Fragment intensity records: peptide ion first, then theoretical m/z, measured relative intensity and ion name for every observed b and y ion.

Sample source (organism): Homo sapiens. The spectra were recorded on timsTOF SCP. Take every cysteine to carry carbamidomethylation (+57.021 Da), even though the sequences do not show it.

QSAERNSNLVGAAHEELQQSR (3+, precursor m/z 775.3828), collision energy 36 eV
[444.202,895] = b(8)(2+)
[500.744,886] = b(9)(2+)
[513.752,951] = y(8)(2+)
[718.355,415] = b(14)(2+)
[760.395,602] = y(6)
[776.397,1000] = y(14)(2+)
[782.877,675] = b(15)(2+)
[889.437,398] = y(7)
[1000.481,650] = b(9)
[1097.533,309] = y(9)

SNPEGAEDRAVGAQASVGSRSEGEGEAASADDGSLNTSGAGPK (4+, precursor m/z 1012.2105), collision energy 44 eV
[244.166,832] = y(2)
[299.135,696] = b(3)
[301.187,672] = y(3)
[422.730,528] = y(9)(2+)
[428.178,520] = b(4)
[429.246,664] = y(5)
[516.278,1000] = y(6)
[552.270,280] = y(12)(2+)
[556.236,512] = b(6)
[609.784,768] = y(13)(2+)
[617.325,752] = y(7)
[645.302,448] = y(14)(2+)
[688.818,720] = y(15)(2+)
[727.337,752] = b(15)(2+)
[731.368,504] = y(8)
[759.855,424] = y(17)(2+)
[800.306,600] = b(8)
[820.387,768] = b(17)(2+)
[844.452,848] = y(9)
[892.414,264] = b(19)(2+)
[917.409,624] = y(20)(2+)
[931.484,472] = y(10)
[945.919,624] = y(21)(2+)
[988.506,528] = y(11)
[1027.444,880] = b(10)
[1078.502,664] = b(22)(2+)
[1103.533,864] = y(12)
[1171.534,936] = b(24)(2+)
[1200.045,736] = b(25)(2+)
[1204.034,512] = y(26)(2+)
[1218.560,448] = y(13)
[1264.566,408] = b(26)(2+)
[1289.597,80] = y(14)
[1335.603,648] = b(28)(2+)
[1379.119,672] = b(29)(2+)

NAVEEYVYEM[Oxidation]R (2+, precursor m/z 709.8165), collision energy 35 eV
[285.156,1000] = b(3)
[322.154,376] = y(2)
[414.198,360] = b(4)
[451.197,434] = y(3)
[543.241,182] = b(5)
[614.260,806] = y(4)
[706.304,310] = b(6)
[713.329,731] = y(5)
[805.373,248] = b(7)
[876.392,281] = y(6)
[1005.435,318] = y(7)
[1134.477,388] = y(8)
[1233.546,446] = y(9)